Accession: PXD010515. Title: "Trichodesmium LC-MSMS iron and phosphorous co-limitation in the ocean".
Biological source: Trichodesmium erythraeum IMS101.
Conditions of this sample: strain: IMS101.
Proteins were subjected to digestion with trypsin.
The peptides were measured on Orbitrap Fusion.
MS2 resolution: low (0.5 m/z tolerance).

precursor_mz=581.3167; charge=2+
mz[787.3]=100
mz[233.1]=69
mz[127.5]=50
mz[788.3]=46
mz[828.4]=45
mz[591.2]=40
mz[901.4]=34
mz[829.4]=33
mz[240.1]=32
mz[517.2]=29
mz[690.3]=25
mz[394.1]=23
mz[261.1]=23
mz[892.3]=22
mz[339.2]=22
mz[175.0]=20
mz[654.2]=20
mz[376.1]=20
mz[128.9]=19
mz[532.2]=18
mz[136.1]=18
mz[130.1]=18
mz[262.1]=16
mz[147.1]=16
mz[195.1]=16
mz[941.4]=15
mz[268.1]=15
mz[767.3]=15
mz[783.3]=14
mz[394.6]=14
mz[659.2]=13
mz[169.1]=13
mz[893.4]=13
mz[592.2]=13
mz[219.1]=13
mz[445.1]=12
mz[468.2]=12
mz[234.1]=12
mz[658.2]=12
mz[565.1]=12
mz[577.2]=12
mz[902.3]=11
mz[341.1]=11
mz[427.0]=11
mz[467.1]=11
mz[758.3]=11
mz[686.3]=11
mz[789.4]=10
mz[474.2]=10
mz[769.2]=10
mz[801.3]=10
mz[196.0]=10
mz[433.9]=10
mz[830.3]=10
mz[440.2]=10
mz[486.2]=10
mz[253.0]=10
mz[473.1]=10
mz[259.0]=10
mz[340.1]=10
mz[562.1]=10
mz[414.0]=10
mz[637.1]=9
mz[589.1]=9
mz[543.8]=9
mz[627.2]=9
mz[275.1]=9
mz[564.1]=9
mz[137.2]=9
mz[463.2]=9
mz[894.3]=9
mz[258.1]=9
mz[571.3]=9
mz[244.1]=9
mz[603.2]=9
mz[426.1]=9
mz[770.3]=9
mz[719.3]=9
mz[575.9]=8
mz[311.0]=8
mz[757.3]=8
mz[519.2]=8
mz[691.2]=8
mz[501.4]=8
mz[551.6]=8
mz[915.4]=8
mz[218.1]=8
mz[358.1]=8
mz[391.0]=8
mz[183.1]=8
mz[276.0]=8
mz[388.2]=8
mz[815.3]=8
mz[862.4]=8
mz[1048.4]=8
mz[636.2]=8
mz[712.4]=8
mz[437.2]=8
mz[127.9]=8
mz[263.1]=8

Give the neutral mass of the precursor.
Using (m/z − 1.00728) × 2, the mass is 1160.619 Da.

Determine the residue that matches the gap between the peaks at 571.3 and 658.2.
Measured gap 86.9 versus residue mass 87.0: a match to serine (S).

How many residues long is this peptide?
Peptide length = 10 residues.

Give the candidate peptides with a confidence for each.
IFNPVSQTQK, probability 0.99

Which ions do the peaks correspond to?
147.1 y1, 233.1 a2, 258.1 y2-17, 261.1 b2, 275.1 y2, 376.1 y3, 394.1 y7(2+), 486.2 y4-18, 571.3 b5, 591.2 y5, 592.2 y5 isotope, 658.2 b6, 690.3 y6, 691.2 y6 isotope, 787.3 y7, 788.3 y7 isotope, 901.4 y8, 902.3 y8 isotope, 1048.4 y9

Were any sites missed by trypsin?
None present.

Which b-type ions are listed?
b2, b5 and b6.

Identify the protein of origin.
Deoxyribodipyrimidine photo-lyase (Tery_1113, Q116U8), residues 404 to 413.